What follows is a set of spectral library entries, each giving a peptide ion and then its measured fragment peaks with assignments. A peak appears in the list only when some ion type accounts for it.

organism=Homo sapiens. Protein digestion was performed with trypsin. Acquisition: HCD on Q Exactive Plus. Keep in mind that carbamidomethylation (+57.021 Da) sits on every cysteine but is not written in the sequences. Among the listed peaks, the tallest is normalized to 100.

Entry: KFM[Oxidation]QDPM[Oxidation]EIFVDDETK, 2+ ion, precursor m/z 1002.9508
(101.072,10) imm(Q)
(101.108,12) a1
(120.081,30) imm(F)
(129.102,96) y1-H2O
(130.087,24) y1-NH3
(147.112,33) y1
(230.151,11) y2-H2O
(231.062,7) internal DD
(244.094,7) internal QD
(245.075,7) internal DE
(245.097,7) internal PM[Oxidation]
(248.160,90) y2
(276.101,9) internal M[Oxidation]Q
(276.171,15) b2
(295.109,18) internal FM[Oxidation]
(359.192,32) y3-H2O
(374.138,13) internal PM[Oxidation]E
(377.204,20) y3
(391.128,17) internal M[Oxidation]QD
(461.151,6) internal DDET
(487.217,10) internal PM[Oxidation]EI
(492.230,61) y4
(520.216,12) b8²⁺
(534.234,8) b4-NH3
(538.195,15) internal FM[Oxidation]QD
(551.261,9) b4
(589.245,10) y5-H2O
(602.295,71) b5-CH4SO
(607.255,66) y5
(638.294,9) a5
(648.281,9) b5-H2O
(650.288,8) b10²⁺
(666.291,99) b5
(688.326,7) y6-H2O
(706.324,41) y6
(853.393,76) y7
(966.470,19) y8
(970.954,58) precursor-CH4SO²⁺
(971.453,79) precursor-CH4SO²⁺ M+1
(975.425,18) b8-CH4SO
(1039.410,13) b8
(1088.500,26) b9-CH4SO
(1095.523,10) y9
(1152.489,19) b9
(1235.580,8) b10-CH4SO
(1275.612,100) y11-CH4SO
(1321.588,9) y11-H2O
(1339.603,62) y11
(1454.625,11) y12
(1565.647,19) y13-NH3
Reliability: confident, 99%

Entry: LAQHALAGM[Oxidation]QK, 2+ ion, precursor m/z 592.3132
(101.071,76) imm(Q)
(110.072,99) imm(H)
(129.102,100) y1-H2O
(130.086,31) y1-NH3
(147.113,52) y1
(157.134,47) a2
(185.128,50) b2
(209.103,42) internal HA
(258.144,44) y2-NH3
(275.171,30) y2
(313.185,28) b3
(404.228,39) y8-CH4SO²⁺
(415.227,51) y4-CH4SO
(436.224,58) y8²⁺
(450.244,38) b4
(479.229,40) y4
(486.264,32) y5-CH4SO
(491.743,25) y9-NH3²⁺
(521.285,52) b5
(550.262,58) y5
(560.315,43) precursor-CH4SO²⁺
(599.349,62) y6-CH4SO
(663.346,70) y6
(670.385,70) y7-CH4SO
(734.384,77) y7
(807.445,82) y8-CH4SO
(871.442,38) y8
Reliability: fairly confident, 90%

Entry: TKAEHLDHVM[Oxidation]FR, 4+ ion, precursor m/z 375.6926
(102.056,6) imm(E)
(110.072,100) imm(H)
(112.087,6) imm(R-NH3)
(120.081,13) imm(F)
(158.092,13) y1-NH3
(175.119,60) y1
(321.182,14) y5-CH4SO²⁺
(322.187,45) y2
(352.161,6) internal DHV
(353.181,10) y5²⁺
(357.512,7) y8³⁺
(366.177,12) internal HLD
(378.693,6) y6-CH4SO²⁺
(405.225,60) y3-CH4SO
(410.691,4) y6²⁺
(424.205,6) y10³⁺
(467.234,11) y7²⁺
(469.222,24) y3
(503.236,5) internal HLDH
(503.766,10) y8-CH4SO²⁺
(504.295,25) y4-CH4SO
(535.765,10) y8²⁺
(568.293,16) y4
(641.356,11) y5-CH4SO
(705.346,6) y5
(756.380,12) y6-CH4SO
(869.460,7) y7-CH4SO
Reliability: confident, 99%